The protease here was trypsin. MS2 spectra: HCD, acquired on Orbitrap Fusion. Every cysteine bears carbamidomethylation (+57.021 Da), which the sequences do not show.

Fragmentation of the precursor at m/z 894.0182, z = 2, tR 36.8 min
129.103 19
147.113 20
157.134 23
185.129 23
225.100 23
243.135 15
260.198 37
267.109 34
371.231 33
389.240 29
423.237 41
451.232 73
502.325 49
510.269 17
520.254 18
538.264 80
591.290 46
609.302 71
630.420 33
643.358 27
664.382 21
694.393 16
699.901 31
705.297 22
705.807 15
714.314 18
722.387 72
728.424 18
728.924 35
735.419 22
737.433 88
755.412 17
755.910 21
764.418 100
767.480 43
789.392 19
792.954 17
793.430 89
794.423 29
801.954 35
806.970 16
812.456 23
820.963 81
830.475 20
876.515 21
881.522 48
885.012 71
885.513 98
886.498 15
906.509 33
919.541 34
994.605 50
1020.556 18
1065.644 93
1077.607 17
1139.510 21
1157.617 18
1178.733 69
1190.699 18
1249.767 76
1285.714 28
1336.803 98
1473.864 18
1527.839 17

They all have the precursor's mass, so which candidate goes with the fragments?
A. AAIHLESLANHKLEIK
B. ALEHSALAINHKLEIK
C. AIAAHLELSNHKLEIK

Answer B: ALEHSALAINHKLEIK.

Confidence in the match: very high
Explained peaks: 147.113 [y1] | 260.198 [y2] | 389.240 [y3] | 502.325 [y4] | 630.420 [y5] | 767.480 [y6] | 881.522 [y7] | 994.605 [y8] | 1065.644 [y9] | 1178.733 [y10] | 1249.767 [y11] | 1336.803 [y12] | 1473.864 [y13] | 737.433 [y13^2] | 801.954 [y14^2] | 185.129 [b2] | 451.232 [b4] | 538.264 [b5] | 609.302 [b6] | 722.387 [b7] | 793.430 [b8] | 906.509 [b9] | 1020.556 [b10] | 1157.617 [b11] | 1285.714 [b12] | 643.358 [b12^2] | 699.901 [b13^2] | 1527.839 [b14] | 764.418 [b14^2] | 820.963 [b15^2] | 129.103 [y1-18] | 371.231 [y3-18] | 728.424 [y13-18^2] | 728.924 [y13-17^2] | 792.954 [y14-18^2] | 520.254 [b5-18] | 591.290 [b6-18] | 755.412 [b14-18^2] | 755.910 [b14-17^2] | 812.456 [b15-17^2] | 157.134 [a2] | 423.237 [a4] | 510.269 [a5] | 694.393 [a7] | 885.012 [parent-18^2] | 885.513 [parent-17^2] | 225.100 [internal HS] | 243.135 [internal LE] | 267.109 [internal EH]